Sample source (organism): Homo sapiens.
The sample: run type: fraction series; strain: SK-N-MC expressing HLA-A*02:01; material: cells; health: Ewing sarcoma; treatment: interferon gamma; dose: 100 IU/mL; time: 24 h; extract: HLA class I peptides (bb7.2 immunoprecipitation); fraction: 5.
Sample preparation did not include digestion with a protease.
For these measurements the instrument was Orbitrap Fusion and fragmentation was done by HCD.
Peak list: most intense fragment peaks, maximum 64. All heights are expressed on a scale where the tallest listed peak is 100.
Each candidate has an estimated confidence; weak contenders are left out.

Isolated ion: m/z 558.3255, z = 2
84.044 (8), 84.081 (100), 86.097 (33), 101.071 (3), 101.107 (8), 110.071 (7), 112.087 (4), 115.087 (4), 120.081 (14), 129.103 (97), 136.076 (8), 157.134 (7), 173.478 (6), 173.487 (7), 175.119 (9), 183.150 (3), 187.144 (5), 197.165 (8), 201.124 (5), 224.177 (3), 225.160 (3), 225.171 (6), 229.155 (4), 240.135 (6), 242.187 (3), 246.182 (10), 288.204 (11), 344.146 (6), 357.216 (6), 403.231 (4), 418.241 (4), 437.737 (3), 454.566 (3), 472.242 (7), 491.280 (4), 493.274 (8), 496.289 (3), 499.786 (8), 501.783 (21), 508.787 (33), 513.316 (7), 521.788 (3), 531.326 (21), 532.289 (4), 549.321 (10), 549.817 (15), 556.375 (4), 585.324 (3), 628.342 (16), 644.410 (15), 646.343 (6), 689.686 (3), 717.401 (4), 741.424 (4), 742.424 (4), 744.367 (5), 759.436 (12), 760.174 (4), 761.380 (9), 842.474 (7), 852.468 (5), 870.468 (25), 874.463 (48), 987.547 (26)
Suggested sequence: KLDDIKDRI 0.99
Modified residues: none | Mass error: +1.6 ppm | Share of listed intensity explained: 47% | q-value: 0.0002 | Protein: Serine/threonine-protein kinase N2 (PKN2, Q16513) | Location: 44-52 | Protein's organism: Homo sapiens | Neutral mass: 1114.636 Da | Order not fixed by the main ion series: R8-I9
Peak annotations:
y2	288.204
y3	403.231
y4	531.326
y5	644.410
y6	759.436
y7	874.463
y7^2	437.737
y8	987.547
b2	242.187
b3	357.216
b4	472.242
b5	585.324
y4-H2O	513.316
y6-H2O	741.424
b2-H2O	224.177
b2-NH3	225.160
a1	101.107
p-H2O^2	549.321
p-NH3^2	549.817
LDD internal	344.146
immonium K-NH3	84.081
immonium L/I	86.097
immonium R-NH3	112.087